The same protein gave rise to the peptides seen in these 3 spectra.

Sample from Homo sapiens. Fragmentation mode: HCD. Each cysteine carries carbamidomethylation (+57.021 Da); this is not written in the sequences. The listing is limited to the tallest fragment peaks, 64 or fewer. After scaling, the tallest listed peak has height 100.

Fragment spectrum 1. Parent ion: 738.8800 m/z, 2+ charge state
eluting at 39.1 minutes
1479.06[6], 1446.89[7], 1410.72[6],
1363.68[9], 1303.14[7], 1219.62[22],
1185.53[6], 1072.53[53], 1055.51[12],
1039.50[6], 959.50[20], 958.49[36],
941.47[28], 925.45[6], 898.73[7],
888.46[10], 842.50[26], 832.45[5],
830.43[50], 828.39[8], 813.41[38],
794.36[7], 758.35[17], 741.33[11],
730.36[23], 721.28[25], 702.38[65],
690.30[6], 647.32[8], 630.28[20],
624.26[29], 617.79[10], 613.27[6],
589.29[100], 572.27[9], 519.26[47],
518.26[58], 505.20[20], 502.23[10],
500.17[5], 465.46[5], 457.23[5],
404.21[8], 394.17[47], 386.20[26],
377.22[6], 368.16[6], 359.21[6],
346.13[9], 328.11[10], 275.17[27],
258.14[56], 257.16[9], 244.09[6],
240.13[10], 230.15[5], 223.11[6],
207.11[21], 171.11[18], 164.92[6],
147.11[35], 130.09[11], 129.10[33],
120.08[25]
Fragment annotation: {"y1": 147.11, "y2": 275.17, "y3": 404.21, "y4": 518.26, "y5": 589.29, "y6": 702.38, "y7": 830.43, "y8": 958.49, "y9": 1072.53, "y10": 1219.62, "y12": 1363.68, "b2": 171.11, "b3": 258.14, "b5": 519.26, "b6": 647.32, "b8": 888.46, "b9": 959.50, "y1-H2O": 129.10, "y1-NH3": 130.09, "y2-H2O": 257.16, "y3-H2O": 386.20, "y5-NH3": 572.27, "y7-NH3": 813.41, "b3-H2O": 240.13, "b5-NH3": 502.23, "b6-NH3": 630.28, "b7-NH3": 758.35, "a3": 230.15, "prec-NH3²⁺": 730.36, "internal NE": 244.09, "Imm-F": 120.08}
Peptide call: LGSFNQQLANEQK
Estimated confidence: 99%
Runners-up: -

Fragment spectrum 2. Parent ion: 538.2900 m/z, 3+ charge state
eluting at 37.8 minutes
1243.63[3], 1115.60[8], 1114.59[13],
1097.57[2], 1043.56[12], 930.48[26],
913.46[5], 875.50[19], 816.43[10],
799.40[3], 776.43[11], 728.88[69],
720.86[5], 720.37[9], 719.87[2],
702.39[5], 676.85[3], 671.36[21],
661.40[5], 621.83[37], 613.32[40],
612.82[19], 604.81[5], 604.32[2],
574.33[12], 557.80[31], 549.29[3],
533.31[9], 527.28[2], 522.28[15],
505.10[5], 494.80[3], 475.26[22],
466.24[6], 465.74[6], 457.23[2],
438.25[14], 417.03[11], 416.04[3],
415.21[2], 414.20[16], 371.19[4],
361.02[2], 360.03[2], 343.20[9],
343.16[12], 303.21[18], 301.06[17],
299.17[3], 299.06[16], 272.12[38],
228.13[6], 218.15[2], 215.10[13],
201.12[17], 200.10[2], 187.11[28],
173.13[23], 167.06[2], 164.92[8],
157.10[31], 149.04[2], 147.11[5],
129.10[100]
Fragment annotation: {"y1": 147.11, "y2": 303.21, "y4": 475.26, "y5": 574.33, "y6": 702.39, "y7": 816.43, "y8": 930.48, "y8²⁺": 465.74, "y9": 1043.56, "y9²⁺": 522.28, "y10": 1114.59, "y10²⁺": 557.80, "y11²⁺": 621.83, "y12²⁺": 671.36, "y13²⁺": 728.88, "b2": 157.10, "b3": 272.12, "b4": 371.19, "y7-NH3": 799.40, "y10-NH3": 1097.57, "y10-NH3²⁺": 549.29, "y11-H2O²⁺": 612.82, "y11-NH3²⁺": 613.32, "y13-H2O²⁺": 719.87, "y13-NH3²⁺": 720.37, "a2": 129.10, "a4": 343.20, "internal VD-CO": 187.11, "internal QA": 200.10, "internal VD": 215.10, "internal VQ": 228.13, "internal VQA": 299.17, "internal DVQ": 343.16, "internal DVQA": 414.20, "y8²⁺ isotope": 466.24}
Peptide call: GVDVQALNNQVGDRK
Estimated confidence: 90%
Runners-up: -

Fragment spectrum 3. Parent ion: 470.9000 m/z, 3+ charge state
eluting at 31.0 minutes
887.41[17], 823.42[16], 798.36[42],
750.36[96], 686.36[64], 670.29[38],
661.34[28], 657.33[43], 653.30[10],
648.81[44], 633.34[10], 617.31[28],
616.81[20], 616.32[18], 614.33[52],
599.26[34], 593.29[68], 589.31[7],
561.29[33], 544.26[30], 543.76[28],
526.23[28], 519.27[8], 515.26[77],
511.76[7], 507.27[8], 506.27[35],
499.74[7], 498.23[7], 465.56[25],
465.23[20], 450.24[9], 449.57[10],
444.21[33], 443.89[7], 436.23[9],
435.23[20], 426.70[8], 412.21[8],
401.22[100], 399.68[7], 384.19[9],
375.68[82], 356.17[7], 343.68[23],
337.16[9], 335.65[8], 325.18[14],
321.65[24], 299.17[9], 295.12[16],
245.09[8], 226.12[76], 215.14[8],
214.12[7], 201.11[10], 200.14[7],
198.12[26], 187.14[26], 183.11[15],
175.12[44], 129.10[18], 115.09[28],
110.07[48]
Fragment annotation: {"y1": 175.12, "y3": 435.23, "y4": 506.27, "y5": 653.30, "y6": 750.36, "y6²⁺": 375.68, "y7": 887.41, "y7²⁺": 444.21, "y9²⁺": 543.76, "y10²⁺": 593.29, "y11²⁺": 657.33, "b2": 226.12, "b3": 325.18, "b6": 661.34, "y5-CH4SO": 589.31, "y6-CH4SO": 686.36, "y6-CH4SO²⁺": 343.68, "y7-CH4SO": 823.42, "y7-CH4SO²⁺": 412.21, "y9-CH4SO²⁺": 511.76, "y10-CH4SO²⁺": 561.29, "y11-NH3²⁺": 648.81, "a2": 198.12, "prec-CH4SO³⁺": 449.57, "prec-NH3³⁺": 465.23, "internal PM[+15.9949]": 245.09, "internal QVA": 299.17, "internal AQH": 337.16, "internal VAQH": 436.23, "Imm-H": 110.07, "prec-NH3³⁺ isotope": 465.56, "y9²⁺ isotope": 544.26}
Peptide call: PQVAQHPM[+15.9949]APYR
Estimated confidence: 90%
Runners-up: -

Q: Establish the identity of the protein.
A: RIB43A-like with coiled-coils protein 1 (RIBC1, Q8N443).

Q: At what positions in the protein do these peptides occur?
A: GVDVQALNNQVGDRK (39-53), PQVAQHPMAPYR (257-268), LGSFNQQLANEQK (339-351).

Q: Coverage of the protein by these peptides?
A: 11% of the protein: 40 of 379 residues.